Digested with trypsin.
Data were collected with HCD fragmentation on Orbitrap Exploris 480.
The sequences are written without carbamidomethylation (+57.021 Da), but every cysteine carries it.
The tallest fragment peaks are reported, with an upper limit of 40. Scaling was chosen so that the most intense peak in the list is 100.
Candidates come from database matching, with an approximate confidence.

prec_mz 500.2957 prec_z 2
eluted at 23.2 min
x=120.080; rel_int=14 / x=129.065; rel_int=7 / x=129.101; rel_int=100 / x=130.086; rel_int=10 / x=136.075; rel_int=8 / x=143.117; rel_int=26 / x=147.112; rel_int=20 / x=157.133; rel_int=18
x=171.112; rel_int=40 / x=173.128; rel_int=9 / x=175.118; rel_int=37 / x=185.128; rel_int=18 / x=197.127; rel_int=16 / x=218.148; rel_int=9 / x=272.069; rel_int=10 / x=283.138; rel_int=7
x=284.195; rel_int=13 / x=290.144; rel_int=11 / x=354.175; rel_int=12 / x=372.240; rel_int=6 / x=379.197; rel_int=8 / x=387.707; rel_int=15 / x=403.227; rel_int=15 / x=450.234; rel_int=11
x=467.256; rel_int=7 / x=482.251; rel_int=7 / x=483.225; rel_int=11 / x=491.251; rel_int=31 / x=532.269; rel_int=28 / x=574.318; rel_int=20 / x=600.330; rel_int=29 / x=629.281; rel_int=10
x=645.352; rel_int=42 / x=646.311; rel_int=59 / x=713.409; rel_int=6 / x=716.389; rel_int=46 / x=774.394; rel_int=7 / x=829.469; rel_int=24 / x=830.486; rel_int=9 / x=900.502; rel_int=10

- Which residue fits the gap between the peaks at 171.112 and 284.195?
  gap=113.083; residue=leucine or isoleucine (L/I); residue mass=113.084

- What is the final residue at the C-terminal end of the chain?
  Lysine (K).

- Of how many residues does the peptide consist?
  Residue count: 11.

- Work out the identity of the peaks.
  147.112,y1 +K
218.148,y2 +A
574.318,y6
645.352,y7 +A
716.389,y8 +A
829.469,y9 +L
900.502,y10 +A
171.112,b2 +VA
284.195,b3 +L
129.101,y1-H2O
130.086,y1-NH3
143.117,a2

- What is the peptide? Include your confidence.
  VALAAGEAVAK (firm)

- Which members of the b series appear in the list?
  b2 and b3.

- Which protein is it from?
  Mitochondrial import inner membrane translocase subunit tim-16 (F45G2.8, O62250), residues 9 to 19.

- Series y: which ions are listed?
  y1, y2, y6, y7, y8, y9 and y10.

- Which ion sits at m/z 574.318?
  The ion y6 gives the peak at m/z 574.318; it corresponds to the last 6 residues (GEAVAK), charge 1+.